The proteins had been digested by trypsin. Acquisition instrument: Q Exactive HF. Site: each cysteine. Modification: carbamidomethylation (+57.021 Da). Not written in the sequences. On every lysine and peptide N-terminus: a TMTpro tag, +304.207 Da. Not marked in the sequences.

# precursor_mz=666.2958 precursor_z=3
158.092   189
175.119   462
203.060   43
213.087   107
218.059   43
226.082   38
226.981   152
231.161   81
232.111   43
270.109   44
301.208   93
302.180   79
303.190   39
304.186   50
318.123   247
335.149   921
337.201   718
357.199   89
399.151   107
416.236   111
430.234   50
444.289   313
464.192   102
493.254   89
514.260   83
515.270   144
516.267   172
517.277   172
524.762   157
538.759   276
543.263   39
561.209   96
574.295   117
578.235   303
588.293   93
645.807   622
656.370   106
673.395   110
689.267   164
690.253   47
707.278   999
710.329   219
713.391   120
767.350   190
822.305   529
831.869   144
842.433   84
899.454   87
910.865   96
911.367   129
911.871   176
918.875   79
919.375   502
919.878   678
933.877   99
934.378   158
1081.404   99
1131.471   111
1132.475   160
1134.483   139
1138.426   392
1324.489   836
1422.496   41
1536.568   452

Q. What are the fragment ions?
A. 175.119 -> y1 | 335.149 -> y2 | 464.192 -> y3 | 578.235 -> y4 | 707.278 -> y5 | 822.305 -> y6 | 1081.404 -> y8 | 1138.426 -> y9 | 1324.489 -> y11 | 1536.568 -> y13 | 231.161 -> b1 2+ | 673.395 -> b3 | 337.201 -> b3 2+ | 430.234 -> b5 2+ | 538.759 -> b7 2+ | 588.293 -> b8 2+ | 645.807 -> b9 2+ | 710.329 -> b10 2+ | 767.350 -> b11 2+ | 831.869 -> b12 2+ | 158.092 -> y1-NH3 | 318.123 -> y2-NH3 | 561.209 -> y4-NH3 | 689.267 -> y5-H2O | 690.253 -> y5-NH3 | 1422.496 -> y12-NH3 | 656.370 -> b3-NH3 | 713.391 -> b4-NH3 | 357.199 -> b4-NH3 2+ | 842.433 -> b5-NH3 | 899.454 -> b6-NH3 | 213.087 -> internal PD | 218.059 -> internal GC | 270.109 -> internal PDG | 399.151 -> internal PDGE

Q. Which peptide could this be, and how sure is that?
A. RPDGEGCVDENECR - confident, 99%